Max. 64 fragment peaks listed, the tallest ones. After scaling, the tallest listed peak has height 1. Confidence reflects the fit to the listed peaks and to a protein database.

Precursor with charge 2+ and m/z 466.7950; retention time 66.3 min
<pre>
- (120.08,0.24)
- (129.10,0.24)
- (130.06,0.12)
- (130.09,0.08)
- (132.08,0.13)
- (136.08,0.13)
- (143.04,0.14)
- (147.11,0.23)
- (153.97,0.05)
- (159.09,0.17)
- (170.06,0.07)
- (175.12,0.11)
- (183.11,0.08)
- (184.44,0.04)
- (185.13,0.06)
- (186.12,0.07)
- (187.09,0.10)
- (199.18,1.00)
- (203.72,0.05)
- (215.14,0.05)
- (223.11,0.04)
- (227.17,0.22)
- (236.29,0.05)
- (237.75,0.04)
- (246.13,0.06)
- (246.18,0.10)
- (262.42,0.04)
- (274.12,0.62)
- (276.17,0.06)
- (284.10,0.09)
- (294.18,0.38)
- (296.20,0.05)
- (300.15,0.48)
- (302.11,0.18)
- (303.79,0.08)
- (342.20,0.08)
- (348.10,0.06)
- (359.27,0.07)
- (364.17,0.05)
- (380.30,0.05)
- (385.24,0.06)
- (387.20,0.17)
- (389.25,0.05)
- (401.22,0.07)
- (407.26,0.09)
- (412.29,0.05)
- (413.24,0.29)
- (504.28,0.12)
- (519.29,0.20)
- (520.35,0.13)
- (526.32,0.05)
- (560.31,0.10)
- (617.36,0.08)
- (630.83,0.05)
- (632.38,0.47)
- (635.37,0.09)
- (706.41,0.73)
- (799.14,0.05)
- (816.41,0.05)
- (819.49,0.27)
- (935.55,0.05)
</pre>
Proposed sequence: IIADLLFK, near certain, 99%
Monoisotopic mass: 931.5743 Da | Mass error: +1.3 ppm | Explained intensity: 53% | Measured neutral mass: 931.575 Da | Order taken from the database: none
Assignments: imm F 120.08, y1-H2O 129.10, y1-NH3 130.09, y1 147.11, internal IA 185.13, a2 199.18, b2 227.17, y2-H2O 276.17, y2 294.18, internal IAD 300.15, internal DLL 342.20, a4 385.24, y3 407.26, b4 413.24, y4 520.35, b5 526.32, y5-H2O 617.36, y5 635.37, y6 706.41, y7 819.49

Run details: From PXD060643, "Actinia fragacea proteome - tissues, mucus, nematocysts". Sampled organism(s): Actinia fragacea. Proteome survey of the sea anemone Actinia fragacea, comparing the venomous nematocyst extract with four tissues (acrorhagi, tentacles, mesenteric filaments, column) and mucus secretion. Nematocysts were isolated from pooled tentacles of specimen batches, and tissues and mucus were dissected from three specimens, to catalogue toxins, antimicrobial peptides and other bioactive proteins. Sample details: material: nematocysts; extract: SDT buffer protein extract, trypsin digest. Digest: trypsin. Data were collected on Q Exactive HF.